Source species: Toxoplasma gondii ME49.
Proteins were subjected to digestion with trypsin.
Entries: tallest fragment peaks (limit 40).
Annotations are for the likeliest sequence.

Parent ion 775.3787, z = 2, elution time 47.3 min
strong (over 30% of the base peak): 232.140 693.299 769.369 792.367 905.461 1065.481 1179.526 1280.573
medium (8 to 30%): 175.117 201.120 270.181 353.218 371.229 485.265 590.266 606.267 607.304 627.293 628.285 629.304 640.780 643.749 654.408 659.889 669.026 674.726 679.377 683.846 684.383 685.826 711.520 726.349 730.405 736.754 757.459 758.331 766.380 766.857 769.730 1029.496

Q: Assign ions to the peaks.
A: y1 at 175.117, y2 at 232.140, y5 at 606.267, y6 at 693.299, y7 at 792.367, y9 at 1065.481, y10 at 1179.526, y10²⁺ at 590.266, y11 at 1280.573, b3 at 270.181, b4 at 371.229, b4-H2O at 353.218, b6-H2O at 627.293, precursor-NH3²⁺ at 766.857

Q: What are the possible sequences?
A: LGVTNC[Carbamidomethyl]IVSC[Carbamidomethyl]VDGR (99%)